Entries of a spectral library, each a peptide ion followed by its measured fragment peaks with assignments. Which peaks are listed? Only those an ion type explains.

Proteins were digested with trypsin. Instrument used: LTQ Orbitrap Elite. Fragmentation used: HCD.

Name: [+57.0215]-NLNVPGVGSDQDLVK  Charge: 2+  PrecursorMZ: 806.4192
[
129.102(11) "y(1)-H2O"
144.077(6) "a(1)"
147.114(8) "y(1)"
172.071(5) "b(1)"
257.161(28) "a(2)"
285.156(33) "b(2)"
382.173(12) "b(3)-NH3"
399.199(37) "b(3)"
498.273(24) "b(4)"
557.791(6) "y(11) 2+"
861.431(11) "y(8)"
1114.576(100) "y(11)"
1327.696(8) "y(13)"
]
Confidence: 90%

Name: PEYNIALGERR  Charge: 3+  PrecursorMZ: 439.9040
[
136.076(16) "Imm-Y"
175.119(19) "y(1)"
199.109(33) "a(2)"
227.104(18) "b(2)"
331.221(9) "y(2)"
351.204(6) "y(6) 2+"
407.750(9) "y(7) 2+"
464.768(15) "y(8) 2+"
500.255(8) "y(4)-NH3"
504.213(7) "b(4)"
517.289(6) "y(4)"
546.301(100) "y(9) 2+"
601.821(19) "y(10)-H2O 2+"
610.823(97) "y(10) 2+"
613.345(9) "y(5)-NH3"
630.377(7) "y(5)"
684.379(13) "y(6)-NH3"
]
Confidence: 99%

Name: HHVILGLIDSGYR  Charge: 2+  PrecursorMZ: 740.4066
[
136.076(10) "Imm-Y"
175.119(11) "y(1)"
201.124(13) "ID-CO internal"
209.141(11) "HV-CO internal"
229.119(3) "ID internal"
237.135(15) "HV internal"
247.132(10) "a(2)"
275.126(64) "b(2)"
350.220(5) "HVI internal"
356.184(28) "b(3)-H2O"
374.193(19) "b(3)"
463.303(4) "HVIL internal"
482.236(29) "y(4)"
487.281(12) "b(4)"
597.264(4) "y(5)"
600.361(10) "b(5)"
671.879(34) "y(12) 2+"
710.343(6) "y(6)"
731.404(12) "parent-H2O 2+"
731.897(12) "parent-NH3 2+"
823.435(7) "y(7)"
880.453(39) "y(8)"
993.538(34) "y(9)"
1106.623(78) "y(10)"
1205.692(100) "y(11)"
1342.757(10) "y(12)"
]
Confidence: 99%